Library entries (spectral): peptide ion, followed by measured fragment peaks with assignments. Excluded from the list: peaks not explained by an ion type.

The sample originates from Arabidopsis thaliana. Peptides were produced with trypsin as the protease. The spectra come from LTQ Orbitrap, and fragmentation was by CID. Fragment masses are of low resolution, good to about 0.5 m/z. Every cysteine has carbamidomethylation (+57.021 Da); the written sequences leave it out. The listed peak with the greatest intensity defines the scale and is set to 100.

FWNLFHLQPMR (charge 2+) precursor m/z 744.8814
316.19 (4)[b2-H2O] 334.13 (18)[b2] 385.23 (3)[y3-H2O] 386.21 (7)[y3-NH3] 403.21 (71)[y3] 404.21 (7)[y3+i]
448.15 (13)[b3] 464.94 (3)[y7^2] 513.33 (14)[y4-H2O] 514.29 (15)[y4-NH3] 515.23 (3)[y4-NH3+i] 531.28 (51)[y4]
532.40 (5)[y4+i] 533.20 (6)[a4] 561.22 (15)[b4] 562.30 (3)[b4+i] 578.34 (23)[y9^2] 627.34 (2)[y5-NH3]
671.47 (10)[y10^2] 736.35 (40)[precursor-H2O^2] 781.44 (100)[y6] 782.40 (21)[y6+i] 817.42 (4)[a6] 828.33 (5)[b6-NH3]
845.41 (28)[b6] 846.41 (10)[b6+i] 928.48 (87)[y7] 929.51 (24)[y7+i] 941.41 (9)[b7-NH3] 942.42 (3)[b7-NH3+i]
958.51 (51)[b7] 959.57 (12)[b7+i] 1041.58 (27)[y8] 1042.69 (12)[y8+i] 1068.63 (3)[b8-H2O] 1069.60 (9)[b8-NH3]
1070.64 (3)[b8-NH3+i] 1086.55 (98)[b8] 1087.54 (32)[b8+i] 1155.66 (28)[y9] 1156.71 (10)[y9+i] 1314.59 (15)[b10]
1315.78 (7)[b10+i]
Certainty: 95%